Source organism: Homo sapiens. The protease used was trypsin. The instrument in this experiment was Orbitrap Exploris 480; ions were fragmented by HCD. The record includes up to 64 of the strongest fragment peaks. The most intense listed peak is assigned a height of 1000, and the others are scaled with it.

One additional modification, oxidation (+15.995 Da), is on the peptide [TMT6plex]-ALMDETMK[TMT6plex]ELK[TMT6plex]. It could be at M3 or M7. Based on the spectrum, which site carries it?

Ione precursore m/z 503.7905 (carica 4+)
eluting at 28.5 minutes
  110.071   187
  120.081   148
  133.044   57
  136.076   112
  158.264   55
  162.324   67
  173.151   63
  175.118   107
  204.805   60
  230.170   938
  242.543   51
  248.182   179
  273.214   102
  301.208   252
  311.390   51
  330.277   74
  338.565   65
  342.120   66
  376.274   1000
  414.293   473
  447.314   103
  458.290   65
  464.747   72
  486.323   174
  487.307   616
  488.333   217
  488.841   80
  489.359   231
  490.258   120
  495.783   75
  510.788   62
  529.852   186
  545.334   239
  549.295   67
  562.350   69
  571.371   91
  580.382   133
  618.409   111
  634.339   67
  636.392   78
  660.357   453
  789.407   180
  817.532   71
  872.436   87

With the modification on M7 there is a fit to b4 at 660.357 and b5 at 789.407; with it on M3 there is not. The modification lies on M7, hence [TMT6plex]-ALMDETM[Oxidation]K[TMT6plex]ELK[TMT6plex].

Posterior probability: 0.99
What each peak is: 230.170 -> intact tag | 273.214 -> a1 | 301.208 -> b1 | 376.274 -> y1 | 414.293 -> b2 | 487.307 -> internal K[TMT6plex]E | 488.333 -> y4++ | 489.359 -> y2 | 545.334 -> b3 | 618.409 -> y3 | 660.357 -> b4 | 789.407 -> b5 | 872.436 -> b6-H2O